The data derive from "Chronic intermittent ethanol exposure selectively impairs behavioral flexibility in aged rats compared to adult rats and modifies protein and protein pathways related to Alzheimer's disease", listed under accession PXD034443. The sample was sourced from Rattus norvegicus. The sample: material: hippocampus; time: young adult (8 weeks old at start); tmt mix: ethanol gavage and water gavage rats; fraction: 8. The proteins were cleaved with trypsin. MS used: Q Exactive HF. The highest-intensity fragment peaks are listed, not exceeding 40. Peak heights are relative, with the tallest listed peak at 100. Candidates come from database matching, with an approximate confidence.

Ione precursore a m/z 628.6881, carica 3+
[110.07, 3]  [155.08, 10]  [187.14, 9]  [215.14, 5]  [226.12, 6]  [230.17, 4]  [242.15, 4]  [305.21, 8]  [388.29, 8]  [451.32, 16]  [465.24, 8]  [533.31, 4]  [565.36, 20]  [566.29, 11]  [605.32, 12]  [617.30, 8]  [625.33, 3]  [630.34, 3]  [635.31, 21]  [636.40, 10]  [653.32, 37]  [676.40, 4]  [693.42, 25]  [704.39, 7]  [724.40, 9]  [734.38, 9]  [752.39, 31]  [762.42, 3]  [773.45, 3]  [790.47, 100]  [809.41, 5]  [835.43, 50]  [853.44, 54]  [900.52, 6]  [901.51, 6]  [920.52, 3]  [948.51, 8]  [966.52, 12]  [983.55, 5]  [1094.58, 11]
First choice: [TMTpro]-C[Carbamidomethyl]TSVTLQPGANK[TMTpro]
Confidence: 0.99
Mods: a TMTpro tag on the N-terminus, carbamidomethylation on C1 and a TMTpro tag on K12
Chemical formula: C68[13C]14H140N18[15N]4O25S
Matched intensity: 87%
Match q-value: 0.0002
Assigned peaks:
* 155.08 = internal PG
* 187.14 = internal TL-CO
* 215.14 = internal TL
* 226.12 = internal QP
* 242.15 = internal LQ
* 305.21 = tag ion
* 451.32 = y1
* 465.24 = b1
* 565.36 = y2
* 566.29 = b2
* 625.33 = a3
* 635.31 = b3-H2O
* 636.40 = y3
* 653.32 = b3
* 676.40 = y4-NH3
* 693.42 = y4
* 724.40 = a4
* 734.38 = b4-H2O
* 752.39 = b4
* 773.45 = y5-NH3
* 790.47 = y5
* 835.43 = b5-H2O
* 853.44 = b5
* 901.51 = y6-NH3
* 948.51 = b6-H2O
* 966.52 = b6
* 1094.58 = b7